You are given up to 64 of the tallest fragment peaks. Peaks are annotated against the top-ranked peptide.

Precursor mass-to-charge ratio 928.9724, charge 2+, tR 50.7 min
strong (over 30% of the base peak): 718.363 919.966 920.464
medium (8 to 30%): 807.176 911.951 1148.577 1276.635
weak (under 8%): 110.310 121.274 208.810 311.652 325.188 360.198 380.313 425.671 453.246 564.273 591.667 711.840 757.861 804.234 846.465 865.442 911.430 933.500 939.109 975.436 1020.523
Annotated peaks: 325.188 b3, 360.198 y4, 453.246 b4, 564.273 b5-NH3, 718.363 y7, 846.465 y8, 919.966 p-H2O 2+, 920.464 p-NH3 2+, 933.500 y9, 1020.523 y10, 1148.577 y11, 1276.635 y12
Possible peptides:
#1 QPVQQQQSSKPNFGAGR (confidence 0.99)
Modified residues: none
Elemental formula: C78H125N27O26
Share of listed intensity explained: 74%
Cleavages seen: 9 of 16
Observed mass: 1855.930 Da
Stretches of unproven order: Q1-V3, P11-F13, G14-R17

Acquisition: The peptides result from digestion with trypsin. Precursors were fragmented using HCD.